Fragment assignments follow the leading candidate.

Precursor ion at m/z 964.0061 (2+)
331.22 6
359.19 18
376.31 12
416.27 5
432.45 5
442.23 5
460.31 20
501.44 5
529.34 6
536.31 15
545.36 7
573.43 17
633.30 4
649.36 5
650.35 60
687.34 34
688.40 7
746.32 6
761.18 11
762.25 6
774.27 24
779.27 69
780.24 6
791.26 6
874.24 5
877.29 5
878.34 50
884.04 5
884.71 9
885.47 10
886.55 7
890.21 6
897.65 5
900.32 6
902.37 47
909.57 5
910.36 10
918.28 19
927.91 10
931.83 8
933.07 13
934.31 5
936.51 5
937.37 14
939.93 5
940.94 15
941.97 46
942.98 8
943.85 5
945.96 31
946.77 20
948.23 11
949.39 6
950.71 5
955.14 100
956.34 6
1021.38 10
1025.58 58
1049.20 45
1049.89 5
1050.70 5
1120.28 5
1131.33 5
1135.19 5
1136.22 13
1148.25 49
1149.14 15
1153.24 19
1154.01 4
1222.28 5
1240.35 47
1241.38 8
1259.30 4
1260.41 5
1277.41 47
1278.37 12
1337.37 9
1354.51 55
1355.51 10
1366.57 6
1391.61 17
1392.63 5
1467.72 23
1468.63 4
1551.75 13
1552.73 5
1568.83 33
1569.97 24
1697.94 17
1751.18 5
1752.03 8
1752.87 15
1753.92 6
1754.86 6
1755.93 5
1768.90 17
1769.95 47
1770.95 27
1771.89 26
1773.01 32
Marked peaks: 331.22 [a1], 359.19 [b1], 376.31 [y1], 442.23 [b2-H2O], 460.31 [b2], 536.31 [y2], 545.36 [a3], 573.43 [b3], 633.30 [y3-NH3], 650.35 [y3], 687.34 [b4], 688.40 [b4 iso1], 746.32 [a5], 761.18 [y4-H2O], 774.27 [b5], 779.27 [y4], 780.24 [y4 iso1], 878.34 [y5], 885.47 [b6-NH3], 886.55 [b6-NH3 iso1], 902.37 [b6], 955.14 [prec-H2O^2+], 1021.38 [a7], 1025.58 [y6], 1049.20 [b7], 1131.33 [b8-NH3], 1153.24 [y7], 1240.35 [y8], 1241.38 [y8 iso1], 1260.41 [b9-NH3], 1277.41 [b9], 1278.37 [b9 iso1], 1354.51 [y9], 1355.51 [y9 iso1], 1391.61 [b10], 1392.63 [b10 iso1], 1467.72 [y10], 1468.63 [y10 iso1], 1551.75 [b11 or y11-NH3], 1568.83 [y11], 1569.97 [y11 iso1]
Plausible peptides:
1. [+229.1629]-ETLNSQFVENC[+57.0215]K[+229.1629]	0.99
Mods: a TMT 6/10/11-plex tag on the N-terminus, carbamidomethylation on C11 and a TMT 6/10/11-plex tag on K12
Formula: C77[13C]8H137N19[15N]2O27S
Theoretical neutral mass: 1925.9923 Da
Backbone bonds with an ion: 11 of 11
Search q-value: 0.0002
Protein: Mitochondrial ubiquitin ligase activator of NFKB 1 (MUL1, Q969V5)
Protein positions: 77-88
Residues whose order the peaks leave open: none

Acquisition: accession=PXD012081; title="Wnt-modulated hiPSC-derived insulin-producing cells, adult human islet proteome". Source organism: Homo sapiens. Conditions of this sample: run type: fraction series; material: hiPSC-derived pancreatic endocrine cells and adult pancreatic islets (mixed in TMT pool); extract: basic pH reversed-phase peptide fraction. Proteolysis was carried out with trypsin. Run on Orbitrap Fusion, fragmented with CID. MS2 resolution: low (0.5 m/z tolerance).